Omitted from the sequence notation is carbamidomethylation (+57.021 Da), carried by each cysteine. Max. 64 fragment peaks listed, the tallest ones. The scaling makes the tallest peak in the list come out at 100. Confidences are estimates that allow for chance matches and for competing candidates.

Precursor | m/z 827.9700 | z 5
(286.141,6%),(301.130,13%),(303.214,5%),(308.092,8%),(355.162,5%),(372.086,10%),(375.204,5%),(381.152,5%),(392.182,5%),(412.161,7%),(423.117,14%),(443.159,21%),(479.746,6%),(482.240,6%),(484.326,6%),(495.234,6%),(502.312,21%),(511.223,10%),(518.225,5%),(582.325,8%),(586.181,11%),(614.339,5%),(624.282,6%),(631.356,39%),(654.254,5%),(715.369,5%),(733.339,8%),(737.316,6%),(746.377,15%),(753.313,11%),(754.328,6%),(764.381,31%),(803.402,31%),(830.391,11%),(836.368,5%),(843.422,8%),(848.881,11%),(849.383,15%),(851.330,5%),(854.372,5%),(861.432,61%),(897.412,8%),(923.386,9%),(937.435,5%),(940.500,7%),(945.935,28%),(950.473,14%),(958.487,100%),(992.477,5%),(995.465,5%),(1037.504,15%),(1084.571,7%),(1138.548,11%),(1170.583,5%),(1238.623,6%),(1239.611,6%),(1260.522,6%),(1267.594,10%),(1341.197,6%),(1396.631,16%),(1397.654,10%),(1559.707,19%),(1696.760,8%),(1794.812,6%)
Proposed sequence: FQVSVINENHESSAAADDNTDPPHYEETSFGDEAQKR isolated at M+1
Match probability: 0.45
Lower-ranked matches: FQVSVIN(deam)ENHESSAAADDNTDPPHYEETSFGDEAQKR - 0.15; FQVSVINEN(deam)HESSAAADDNTDPPHYEETSFGDEAQKR - 0.15; FQVSVINENHESSAAADDN(deam)TDPPHYEETSFGDEAQKR - 0.10
Protein match: Solute carrier family 12 member 1 (SLC12A1, Q13621); Residues: 21-57; Species: Homo sapiens
Fragment annotation (first sequence): y2 at 303.214; y4 at 502.312; y5 at 631.356; y6 at 746.377; y7 at 803.402; y8 at 950.473; y9 at 1037.504; y10 at 1138.548; y11 at 1267.594; y12 at 1396.631; y13 at 1559.707; y14 at 1696.760; y14++ at 848.881; y15++ at 897.412; y16++ at 945.935; b3 at 375.204; y16-NH3++ at 937.435; int(ENH) at 381.152; int(PPHY) at 495.234; int(PPHYE) at 624.282; y14++ isotope at 849.383

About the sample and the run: Sampled organism(s): Homo sapiens. Sample details: material: urinary exosomes. Enzymatic digestion was performed using trypsin. The fragmentation method was HCD.